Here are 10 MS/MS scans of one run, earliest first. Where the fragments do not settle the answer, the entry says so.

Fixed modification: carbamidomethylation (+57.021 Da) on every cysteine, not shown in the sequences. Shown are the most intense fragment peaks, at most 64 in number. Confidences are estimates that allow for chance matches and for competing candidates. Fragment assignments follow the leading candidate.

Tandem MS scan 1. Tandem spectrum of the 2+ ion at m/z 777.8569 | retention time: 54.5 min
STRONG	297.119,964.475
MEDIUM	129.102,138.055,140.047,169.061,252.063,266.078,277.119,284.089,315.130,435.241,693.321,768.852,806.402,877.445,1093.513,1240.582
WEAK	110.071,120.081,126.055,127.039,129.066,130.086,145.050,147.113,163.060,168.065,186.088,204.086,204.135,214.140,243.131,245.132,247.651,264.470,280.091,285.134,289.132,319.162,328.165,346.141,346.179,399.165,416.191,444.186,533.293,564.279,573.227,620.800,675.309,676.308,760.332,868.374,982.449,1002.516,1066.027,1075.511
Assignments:
120.081 immonium F
129.102 y1-H2O
130.086 y1-NH3
147.113 y1
169.061 b2-H2O
186.088 int(GQ)
277.119 int(FE)
289.132 int(CK)
297.119 b3-H2O
315.130 b3
435.241 y3
444.186 b4-H2O
564.279 y4
573.227 b5-H2O
620.800 y10 2+
675.309 y5-H2O
676.308 y5-NH3
693.321 y5
768.852 prec-H2O 2+
806.402 y6
877.445 y7
964.475 y8
1075.511 y9-H2O
1093.513 y9
1240.582 y10
Peptide: EGQFESALEECKK
Match confidence: confident, 99%
Could also be: n/a

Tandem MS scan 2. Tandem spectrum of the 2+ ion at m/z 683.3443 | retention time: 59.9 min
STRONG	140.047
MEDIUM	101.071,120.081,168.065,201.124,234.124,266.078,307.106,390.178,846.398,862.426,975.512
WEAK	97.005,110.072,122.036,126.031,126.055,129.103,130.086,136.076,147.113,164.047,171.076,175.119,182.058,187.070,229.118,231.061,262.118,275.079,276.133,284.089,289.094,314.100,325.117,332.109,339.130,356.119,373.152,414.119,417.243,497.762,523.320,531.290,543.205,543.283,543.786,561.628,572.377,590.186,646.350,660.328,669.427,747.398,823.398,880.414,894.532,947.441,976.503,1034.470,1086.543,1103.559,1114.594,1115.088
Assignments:
101.071 immonium Q
120.081 immonium F
129.103 y1-H2O
130.086 y1-NH3
147.113 y1
234.124 a2
262.118 b2
373.152 b3-NH3
390.178 b3
417.243 y4
543.283 y10-H2O 2+
543.786 y10-H2O 2+ isotope
646.350 y6
747.398 y7
862.426 y8
975.512 y9
1086.543 y10-NH3
1103.559 y10
Peptide: NFQIDTTQNGVK picked at isotope +1
Match confidence: confident, 99%
Could also be: n/a

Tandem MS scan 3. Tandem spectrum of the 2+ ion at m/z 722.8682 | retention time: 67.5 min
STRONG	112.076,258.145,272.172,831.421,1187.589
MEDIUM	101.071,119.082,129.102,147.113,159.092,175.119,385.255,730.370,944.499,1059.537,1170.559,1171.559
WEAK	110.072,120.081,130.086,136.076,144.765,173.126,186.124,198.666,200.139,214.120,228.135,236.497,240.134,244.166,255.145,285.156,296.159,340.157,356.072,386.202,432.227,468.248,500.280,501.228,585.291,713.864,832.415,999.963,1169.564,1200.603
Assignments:
101.071 immonium Q
175.119 y1
240.134 b2-H2O
255.145 y2-NH3
258.145 b2
272.172 y2
285.156 int(K[Formyl]Q)
385.255 y3
386.202 b3
500.280 y4
501.228 b4
585.291 y10-H2O 2+
713.864 prec-H2O 2+
730.370 y6
831.421 y7
944.499 y8
1059.537 y9
1169.564 y10-H2O
1170.559 y10-NH3
1171.559 y10-NH3 isotope
1187.589 y10
Peptide: TK[Formyl]QDLTTEDIPR
Match confidence: possible, 50%
Could also be: [Formyl]-TKQDLTTEDIPR (unlikely, 35%)
The peaks do not settle the modification site.

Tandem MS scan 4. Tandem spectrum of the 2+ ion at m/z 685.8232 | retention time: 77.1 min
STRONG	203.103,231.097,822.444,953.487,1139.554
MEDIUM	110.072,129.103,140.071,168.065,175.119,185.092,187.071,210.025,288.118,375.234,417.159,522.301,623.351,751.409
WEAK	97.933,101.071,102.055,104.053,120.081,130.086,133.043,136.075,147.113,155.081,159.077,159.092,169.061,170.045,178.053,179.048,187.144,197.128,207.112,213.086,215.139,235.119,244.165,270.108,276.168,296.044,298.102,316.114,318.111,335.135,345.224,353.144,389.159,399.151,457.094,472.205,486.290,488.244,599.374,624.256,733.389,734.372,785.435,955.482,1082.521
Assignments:
101.071 immonium Q
102.055 immonium E
104.053 immonium M
120.081 immonium F
159.077 int(EG-CO)
169.061 int(EG-H2O)
175.119 y1
187.071 int(EG)
203.103 a2
213.086 b2-H2O
231.097 b2
270.108 b3-H2O
288.118 b3
298.102 int(EGE-H2O)
316.114 int(EGE)
318.111 int(GEM)
375.234 y3
399.151 b4-H2O
417.159 b4
522.301 y4
623.351 y5
733.389 y6-H2O
734.372 y6-NH3
751.409 y6
822.444 y7
953.487 y8
1082.521 y9
1139.554 y10
Peptide: TEGEMAQTFSLR picked at isotope +1
Match confidence: confident, 99%
Could also be: n/a

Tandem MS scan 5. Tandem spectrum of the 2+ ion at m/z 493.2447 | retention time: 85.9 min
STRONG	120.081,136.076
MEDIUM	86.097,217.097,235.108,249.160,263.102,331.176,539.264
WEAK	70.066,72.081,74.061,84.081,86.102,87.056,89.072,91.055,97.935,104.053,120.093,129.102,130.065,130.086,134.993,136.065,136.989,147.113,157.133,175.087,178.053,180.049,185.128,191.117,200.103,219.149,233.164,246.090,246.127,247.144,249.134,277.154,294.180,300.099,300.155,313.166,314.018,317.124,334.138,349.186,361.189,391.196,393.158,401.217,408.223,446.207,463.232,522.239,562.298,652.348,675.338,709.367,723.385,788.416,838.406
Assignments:
84.081 immonium K-NH3
86.097 immonium L/I
87.056 immonium N
104.053 immonium M
120.081 immonium F
129.102 y1-H2O
130.086 y1-NH3
147.113 y1
157.133 int(AI-CO)
185.128 int(AI)
235.108 a2
246.090 int(MN)
263.102 b2
277.154 y2-NH3
294.180 y2
300.155 int(DAI)
334.138 b3
391.196 y3-NH3
393.158 int(MNF)
408.223 y3
522.239 y4-NH3
539.264 y4
652.348 y5
723.385 y6
838.406 y7
Peptide: FDAIMNFK
Match confidence: confident, 99%
Could also be: n/a

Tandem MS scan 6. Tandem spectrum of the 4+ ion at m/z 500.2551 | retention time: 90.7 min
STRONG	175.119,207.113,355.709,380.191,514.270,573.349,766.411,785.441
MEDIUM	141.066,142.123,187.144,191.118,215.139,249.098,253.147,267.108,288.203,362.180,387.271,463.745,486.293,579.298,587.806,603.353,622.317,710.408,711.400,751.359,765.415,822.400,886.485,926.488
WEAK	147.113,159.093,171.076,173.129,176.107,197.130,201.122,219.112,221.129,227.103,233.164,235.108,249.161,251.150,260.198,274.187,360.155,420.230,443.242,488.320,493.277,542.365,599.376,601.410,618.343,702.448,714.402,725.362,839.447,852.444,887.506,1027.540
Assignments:
159.093 immonium W
175.119 y1
191.118 int(AF-CO)
215.139 a2
219.112 int(AF)
249.098 int(EH-H2O)
251.150 int(HI)
267.108 int(EH)
274.187 y2
355.709 y5 2+
362.180 b3-H2O
380.191 b3
387.271 y3
420.230 y6 2+
463.745 y7 2+
493.277 b4
514.270 y8 2+
573.349 y4
579.298 y9-NH3 2+
587.806 y9 2+
622.317 b5
710.408 y5
751.359 b6
822.400 b7
839.447 y6
926.488 y7
1027.540 y8
Peptide: LEHIEEAFTSEHWLVR picked at isotope +2
Match confidence: confident, 99%
Could also be: n/a

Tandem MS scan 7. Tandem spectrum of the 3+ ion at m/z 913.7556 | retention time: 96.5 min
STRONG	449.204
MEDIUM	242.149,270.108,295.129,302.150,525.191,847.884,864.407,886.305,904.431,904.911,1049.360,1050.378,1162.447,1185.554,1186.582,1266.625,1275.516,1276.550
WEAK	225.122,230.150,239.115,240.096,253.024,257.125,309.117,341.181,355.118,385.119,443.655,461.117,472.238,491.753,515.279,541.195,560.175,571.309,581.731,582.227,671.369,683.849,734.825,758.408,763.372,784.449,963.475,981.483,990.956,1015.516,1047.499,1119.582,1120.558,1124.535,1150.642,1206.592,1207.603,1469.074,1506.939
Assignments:
230.150 int(TK)
242.149 int(IQ)
257.125 int(QQ)
295.129 y2
302.150 int(PGF)
355.118 b3
443.655 b7 2+
449.204 y4
525.191 b8 2+
541.195 b4
581.731 b9 2+
582.227 b9 2+ isotope
763.372 y7
864.407 y8
886.305 b7
963.475 y9
1049.360 b8
1119.582 y11
1162.447 b9
1206.592 y12
1207.603 y12 isotope
1275.516 b10
Peptide: CGHWCANYIIQQSGVVTKGEPGFE picked at isotope +2
Match confidence: confident, 98%
Could also be: n/a

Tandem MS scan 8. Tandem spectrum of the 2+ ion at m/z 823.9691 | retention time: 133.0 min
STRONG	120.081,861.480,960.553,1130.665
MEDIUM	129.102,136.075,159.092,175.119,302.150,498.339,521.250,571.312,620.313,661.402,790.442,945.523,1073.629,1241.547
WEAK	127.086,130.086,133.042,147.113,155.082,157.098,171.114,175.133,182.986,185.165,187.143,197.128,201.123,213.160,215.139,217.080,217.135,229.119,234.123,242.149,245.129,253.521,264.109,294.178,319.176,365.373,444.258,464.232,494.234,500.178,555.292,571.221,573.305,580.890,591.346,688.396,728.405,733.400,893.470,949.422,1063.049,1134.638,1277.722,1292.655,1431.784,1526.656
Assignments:
120.081 immonium F
127.086 int(GP-CO)
136.075 immonium Y
155.082 int(GP)
171.114 int(GL)
175.119 y1
185.165 int(LV-CO)
187.143 a2
197.128 b2-H2O
213.160 int(LV)
215.139 b2
217.135 int(PF-CO)
245.129 int(PF)
302.150 int(GPF)
498.339 y4
555.292 b6-H2O
573.305 b6
661.402 y5
790.442 y6
861.480 y7
960.553 y8
1073.629 y9
1130.665 y10
1277.722 y11
1431.784 y13
Peptide: LTGPFGLVAEYPLLR picked at isotope +1
Match confidence: confident, 99%
Could also be: n/a

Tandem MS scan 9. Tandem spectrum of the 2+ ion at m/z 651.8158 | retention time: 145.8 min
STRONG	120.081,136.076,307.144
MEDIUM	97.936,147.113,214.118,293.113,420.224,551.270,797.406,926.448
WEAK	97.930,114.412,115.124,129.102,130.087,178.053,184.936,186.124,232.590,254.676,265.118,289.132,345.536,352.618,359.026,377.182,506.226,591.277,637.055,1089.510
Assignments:
120.081 immonium F
129.102 y1-H2O
130.087 y1-NH3
136.076 immonium Y
147.113 y1
186.124 a2
214.118 b2
265.118 int(YE-CO)
289.132 y2-H2O
293.113 int(YE)
307.144 y2
377.182 b3
420.224 y3
506.226 b4
551.270 y4
797.406 y6
926.448 y7
1089.510 y8
Peptide: [Carbamyl]-GLYEFVMLCK
Match confidence: probable, 85%
Could also be: n/a

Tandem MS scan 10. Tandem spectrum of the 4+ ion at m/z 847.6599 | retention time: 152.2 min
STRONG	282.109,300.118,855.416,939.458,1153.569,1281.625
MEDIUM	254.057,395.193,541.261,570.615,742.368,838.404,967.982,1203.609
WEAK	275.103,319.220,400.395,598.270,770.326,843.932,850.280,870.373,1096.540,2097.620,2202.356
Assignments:
395.193 int(PAPE)
570.615 y16 3+
742.368 b7
855.416 y16 2+
939.458 y18 2+
967.982 y19 2+
Peptide: DPTISEVFASLEYGPAPEASNAVNAWLTSHGR picked at isotope +1
Match confidence: possible, 60%
Could also be: n/a

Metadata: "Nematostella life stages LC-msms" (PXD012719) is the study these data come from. The sample is from Nematostella vectensis. Proteolysis was carried out with trypsin. How were the spectra acquired? On Q Exactive, using HCD.